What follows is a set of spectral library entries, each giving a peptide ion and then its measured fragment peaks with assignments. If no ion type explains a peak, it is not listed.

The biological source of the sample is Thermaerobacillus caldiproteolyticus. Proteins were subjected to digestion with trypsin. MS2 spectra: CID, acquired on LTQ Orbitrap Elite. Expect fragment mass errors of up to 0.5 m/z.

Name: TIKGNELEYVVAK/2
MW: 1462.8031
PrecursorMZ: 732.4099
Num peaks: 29
218.3 2 y2
317.2 5 y3
400.3 2 b4
416.4 3 y4
514.3 2 b5
579.3 6 y5
625.5 100 y11²⁺
643.3 2 b6
708.4 6 y6
723.4 15 precursor-H2O²⁺
821.5 7 y7
822.5 2 y7 M+1
885.5 4 b8
950.5 4 y8
951.5 2 y8 M+1
1048.5 3 b9
1064.5 7 y9
1065.6 2 y9 M+1
1103.6 3 y10-H2O
1121.6 39 y10
1122.6 20 y10 M+1
1147.6 6 b10
1148.7 2 b10 M+1
1246.7 6 b11
1247.7 3 b11 M+1
1249.7 11 y11
1250.7 5 y11 M+1
1317.8 3 b12
1318.8 3 b12 M+1
Estimated probability: 99%

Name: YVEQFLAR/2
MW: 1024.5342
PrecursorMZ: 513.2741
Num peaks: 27
175.2 3 y1
235.1 40 a2
245.1 5 b2-H2O
246.1 10 y2
263.1 22 b2
359.3 9 y3
360.3 1 y3 M+1
382.3 3 y6²⁺
392.2 7 b3
393.1 1 b3 M+1
432.0 4 y7²⁺
504.5 14 precursor-H2O²⁺
506.3 16 y4
507.3 3 y4 M+1
634.4 21 y5
635.4 5 y5 M+1
667.4 4 b5
668.3 2 b5 M+1
745.4 2 y6-H2O
746.4 3 y6-NH3
763.5 100 y6
764.5 32 y6 M+1
780.4 7 b6
781.4 4 b6 M+1
851.5 3 b7
862.5 4 y7
863.5 2 y7 M+1
Estimated probability: 99%

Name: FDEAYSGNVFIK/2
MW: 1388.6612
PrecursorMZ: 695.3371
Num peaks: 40
235.1 3 a2
245.1 4 b2-H2O
260.2 4 y2
263.1 18 b2
364.2 2 a3
392.2 12 b3
407.3 16 y3
408.3 3 y3 M+1
445.2 6 b4-H2O
463.2 20 b4
464.2 5 b4 M+1
598.3 10 a5
602.4 4 y5-H2O
608.3 8 b5-H2O
626.3 33 b5
627.5 6 b5 M+1
677.4 44 y6
678.4 9 y6 M+1
686.5 16 precursor-H2O²⁺
713.3 3 b6
764.5 100 y7
765.5 34 y7 M+1
884.4 2 b8
927.6 86 y8
928.5 34 y8 M+1
965.4 4 b9-H2O
966.4 6 b9-NH3
967.3 2 b9-NH3 M+1
983.5 10 b9
984.6 4 b9 M+1
998.6 26 y9
999.6 15 y9 M+1
1109.7 4 y10-H2O
1127.7 15 y10
1128.6 5 y10 M+1
1226.7 6 b11-NH3
1227.8 3 b11-NH3 M+1
1242.6 4 y11
1243.6 16 b11
1244.7 7 b11 M+1
Estimated probability: 99%

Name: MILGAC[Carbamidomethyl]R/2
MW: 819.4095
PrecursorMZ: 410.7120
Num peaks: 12
217.1 43 a2
245.1 42 b2
288.6 6 y5²⁺
345.3 3 y6²⁺
358.2 13 b3
359.3 1 b3 M+1
463.2 27 y4
464.2 6 y4 M+1
576.3 100 y5
577.2 26 y5 M+1
689.4 4 y6
690.5 1 y6 M+1
Estimated probability: 98%